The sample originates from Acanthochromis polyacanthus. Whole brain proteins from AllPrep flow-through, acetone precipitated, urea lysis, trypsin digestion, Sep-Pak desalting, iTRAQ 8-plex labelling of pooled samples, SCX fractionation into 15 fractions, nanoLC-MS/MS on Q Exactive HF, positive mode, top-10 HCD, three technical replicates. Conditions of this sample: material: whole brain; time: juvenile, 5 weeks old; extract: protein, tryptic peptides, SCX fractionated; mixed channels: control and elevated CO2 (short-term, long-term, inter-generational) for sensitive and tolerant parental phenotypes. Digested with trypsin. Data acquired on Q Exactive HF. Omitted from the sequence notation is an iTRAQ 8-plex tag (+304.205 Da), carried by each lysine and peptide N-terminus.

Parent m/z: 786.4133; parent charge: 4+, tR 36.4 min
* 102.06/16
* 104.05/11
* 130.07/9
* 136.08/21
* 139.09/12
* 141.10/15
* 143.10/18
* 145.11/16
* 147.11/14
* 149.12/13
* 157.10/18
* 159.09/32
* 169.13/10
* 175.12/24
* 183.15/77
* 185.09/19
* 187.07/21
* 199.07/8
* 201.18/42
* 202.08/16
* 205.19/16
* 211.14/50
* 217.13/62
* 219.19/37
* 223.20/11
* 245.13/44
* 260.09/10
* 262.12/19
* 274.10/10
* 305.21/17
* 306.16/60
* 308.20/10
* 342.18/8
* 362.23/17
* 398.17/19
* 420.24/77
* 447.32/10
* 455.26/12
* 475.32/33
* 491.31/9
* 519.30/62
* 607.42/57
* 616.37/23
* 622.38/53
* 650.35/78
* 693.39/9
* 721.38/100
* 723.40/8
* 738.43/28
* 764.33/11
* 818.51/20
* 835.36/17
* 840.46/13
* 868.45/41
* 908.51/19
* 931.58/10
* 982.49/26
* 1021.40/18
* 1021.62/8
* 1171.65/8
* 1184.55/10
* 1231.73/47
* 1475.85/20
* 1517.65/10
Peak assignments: 102.06 -> imm. E; 104.05 -> imm. M; 175.12 -> y(1); 260.09 -> int(SDG); 274.10 -> int(GES); 305.21 -> intact tag; 308.20 -> int(PLP); 342.18 -> int(PFP); 420.24 -> b(1); 455.26 -> int(PLPF); 491.31 -> a(2); 519.30 -> b(2); 607.42 -> y(2); 616.37 -> y(8)^2; 650.35 -> b(3); 693.39 -> a(4); 721.38 -> b(4); 738.43 -> y(10)^2; 840.46 -> a(5); 868.45 -> b(5); 908.51 -> y(5); 982.49 -> b(6); 1184.55 -> b(8); 1231.73 -> y(8); 1475.85 -> y(10)
Suggested sequence: DVMAFNSDGESPLPFPIIADDKR
P(correct): 0.99
Molecular formula: C126[13C]14H220N34[15N]2O43S
Mass error: -0.8 ppm
Matched intensity: 45%
Cleavages seen: 12 of 22
Source protein: Peroxiredoxin-6 (A0A3Q1F219)
Protein positions: 84-106
Species: Acanthochromis polyacanthus
Further peaks fit a co-eluting peptide: GIFPVLYTKPANDVWAEDVDMR, charge 4, m/z 786.92; its peaks: 306.16 -> y(2); 475.32 -> b(2); 622.38 -> b(3); 818.51 -> b(5); 835.36 -> y(7); 1517.65 -> y(13)